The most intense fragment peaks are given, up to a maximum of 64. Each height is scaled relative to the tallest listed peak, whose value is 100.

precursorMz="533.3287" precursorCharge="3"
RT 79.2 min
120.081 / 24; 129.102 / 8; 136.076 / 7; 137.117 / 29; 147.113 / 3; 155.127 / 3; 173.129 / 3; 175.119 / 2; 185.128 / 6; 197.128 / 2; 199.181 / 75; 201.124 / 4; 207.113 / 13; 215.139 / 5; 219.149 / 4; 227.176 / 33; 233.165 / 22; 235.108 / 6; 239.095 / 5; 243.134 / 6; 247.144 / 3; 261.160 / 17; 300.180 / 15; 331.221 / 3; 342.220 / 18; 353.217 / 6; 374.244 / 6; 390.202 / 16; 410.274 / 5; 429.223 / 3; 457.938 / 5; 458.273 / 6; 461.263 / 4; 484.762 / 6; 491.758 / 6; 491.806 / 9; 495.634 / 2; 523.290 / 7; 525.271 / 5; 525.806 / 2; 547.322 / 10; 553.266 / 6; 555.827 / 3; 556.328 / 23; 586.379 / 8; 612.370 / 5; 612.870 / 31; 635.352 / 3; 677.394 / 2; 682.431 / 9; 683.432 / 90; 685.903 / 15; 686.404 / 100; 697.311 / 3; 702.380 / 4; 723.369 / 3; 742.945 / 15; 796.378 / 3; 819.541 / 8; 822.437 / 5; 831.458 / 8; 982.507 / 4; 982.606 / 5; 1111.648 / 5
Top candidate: IIFLEYK[Label:13C(6)15N(2)]PPK[Label:13C(6)15N(2)]PAR[Label:13C(6)15N(4)]
P(correct): 0.99
Calculated mass: 1596.9602 Da; Share of listed intensity explained: 76%; Cleavages seen: 10 of 12; Source protein: Dipeptidase B, isoform A (Dip-B, Q9VFQ9); Residues: 236-248
Peaks accounted for:
120.081 / 24 = immonium F; 129.102 / 8 = n/a; 136.076 / 7 = immonium Y; 137.117 / 29 = n/a; 147.113 / 3 = n/a; 155.127 / 3 = n/a; 173.129 / 3 = n/a; 175.119 / 2 = n/a; 185.128 / 6 = y1; 197.128 / 2 = n/a; 199.181 / 75 = a2; 201.124 / 4 = n/a; 207.113 / 13 = n/a; 215.139 / 5 = LE-CO internal; 219.149 / 4 = n/a; 227.176 / 33 = b2; 233.165 / 22 = IF-CO internal; 235.108 / 6 = n/a; 239.095 / 5 = n/a; 243.134 / 6 = LE internal; 247.144 / 3 = n/a; 261.160 / 17 = IF internal; 300.180 / 15 = YK[Label:13C(6)15N(2)] internal; 331.221 / 3 = K[Label:13C(6)15N(2)]PP internal; 342.220 / 18 = y6 2+; 353.217 / 6 = y3; 374.244 / 6 = b3; 390.202 / 16 = FLE internal; 410.274 / 5 = y7 2+; 429.223 / 3 = EYK[Label:13C(6)15N(2)] internal; 457.938 / 5 = y11 3+; 458.273 / 6 = b7 2+; 461.263 / 4 = n/a; 484.762 / 6 = n/a; 491.758 / 6 = n/a; 491.806 / 9 = y8 2+; 495.634 / 2 = y12 3+; 523.290 / 7 = n/a; 525.271 / 5 = n/a; 525.806 / 2 = n/a; 547.322 / 10 = y9-H2O 2+; 553.266 / 6 = FLEY internal; 555.827 / 3 = n/a; 556.328 / 23 = y9 2+; 586.379 / 8 = y5; 612.370 / 5 = n/a; 612.870 / 31 = y10 2+; 635.352 / 3 = n/a; 677.394 / 2 = y11-H2O 2+; 682.431 / 9 = n/a; 683.432 / 90 = y6; 685.903 / 15 = n/a; 686.404 / 100 = y11 2+; 697.311 / 3 = n/a; 702.380 / 4 = n/a; 723.369 / 3 = n/a; 742.945 / 15 = y12 2+; 796.378 / 3 = n/a; 819.541 / 8 = y7; 822.437 / 5 = n/a; 831.458 / 8 = n/a; 982.507 / 4 = n/a; 982.606 / 5 = y8; 1111.648 / 5 = y9

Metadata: Biological source: Drosophila melanogaster. Recorded for this sample: strain: S2R+; material: cells; silac mix: Hakai knockdown (heavy) vs lacZ control knockdown (light), forward. The protease here was trypsin. Instrument = Q Exactive Plus; fragmentation = HCD.